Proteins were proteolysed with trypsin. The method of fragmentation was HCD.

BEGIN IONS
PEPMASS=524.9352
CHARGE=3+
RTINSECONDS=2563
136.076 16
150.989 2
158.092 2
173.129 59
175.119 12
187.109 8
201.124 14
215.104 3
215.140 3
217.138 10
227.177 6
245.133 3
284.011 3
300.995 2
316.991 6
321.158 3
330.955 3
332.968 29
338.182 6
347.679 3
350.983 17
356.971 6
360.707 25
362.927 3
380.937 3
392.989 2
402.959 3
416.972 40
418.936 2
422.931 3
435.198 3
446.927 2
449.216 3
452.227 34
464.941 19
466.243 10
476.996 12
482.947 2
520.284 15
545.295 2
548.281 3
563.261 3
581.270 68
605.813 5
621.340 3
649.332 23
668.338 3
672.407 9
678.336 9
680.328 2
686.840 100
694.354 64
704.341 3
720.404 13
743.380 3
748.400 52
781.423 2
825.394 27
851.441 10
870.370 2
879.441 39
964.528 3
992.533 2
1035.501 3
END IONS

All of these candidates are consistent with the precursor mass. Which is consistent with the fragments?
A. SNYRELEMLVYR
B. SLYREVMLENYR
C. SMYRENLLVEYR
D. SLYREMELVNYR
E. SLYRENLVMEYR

SLYREVMLENYR, choice B. Matched b and y ions per candidate: 3 for A, 15 for B, 3 for C, 8 for D and 7 for E.

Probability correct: 99%
Matched peaks: 136.076 is imm(Y); 158.092 is y1-NH3; 173.129 is a2; 175.119 is y1; 201.124 is b2; 217.138 is int. ML-CO; 245.133 is int. ML; 321.158 is y2-NH3; 338.182 is y2; 347.679 is y5²⁺; 435.198 is y3-NH3; 449.216 is int. YRE; 452.227 is y3; 520.284 is b4; 548.281 is int. YREV; 563.261 is y4-H2O; 581.270 is y4; 621.340 is a5; 649.332 is b5; 686.840 is y10²⁺; 694.354 is y5; 720.404 is a6; 743.380 is y11²⁺; 748.400 is b6; 825.394 is y6; 851.441 is a7; 879.441 is b7; 964.528 is a8; 992.533 is b8; 1035.501 is y8-H2O